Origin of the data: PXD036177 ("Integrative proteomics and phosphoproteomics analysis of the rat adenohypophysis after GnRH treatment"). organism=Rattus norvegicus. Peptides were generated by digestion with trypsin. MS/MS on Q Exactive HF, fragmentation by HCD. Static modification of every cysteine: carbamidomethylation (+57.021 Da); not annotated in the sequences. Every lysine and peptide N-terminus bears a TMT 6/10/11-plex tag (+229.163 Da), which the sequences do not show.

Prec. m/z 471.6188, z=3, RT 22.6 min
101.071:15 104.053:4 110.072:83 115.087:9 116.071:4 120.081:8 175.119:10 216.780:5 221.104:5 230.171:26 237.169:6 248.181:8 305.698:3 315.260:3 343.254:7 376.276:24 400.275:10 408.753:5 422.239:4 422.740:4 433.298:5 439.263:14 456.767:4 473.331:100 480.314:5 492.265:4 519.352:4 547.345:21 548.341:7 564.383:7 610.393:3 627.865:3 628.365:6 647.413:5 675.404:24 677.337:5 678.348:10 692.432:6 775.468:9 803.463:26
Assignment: IGFQQHPK (very strong)
Monoisotopic mass: 1411.8342 Da
Error: +0.3 ppm
Backbone bonds with an ion: 7 of 7
Order taken from the database: none
Labelled peaks: y1+ 376.276, y2+ 473.331, y2++ 237.169, y3+ 610.393, y3++ 305.698, b1+ 343.254, b2+ 400.275, b3+ 547.345, b4+ 675.404, b5+ 803.463, a1+ 315.260, a3+ 519.352, a4+ 647.413, a5+ 775.468, immonium Q 101.071, immonium H 110.072, immonium F 120.081, cleaved tag 230.171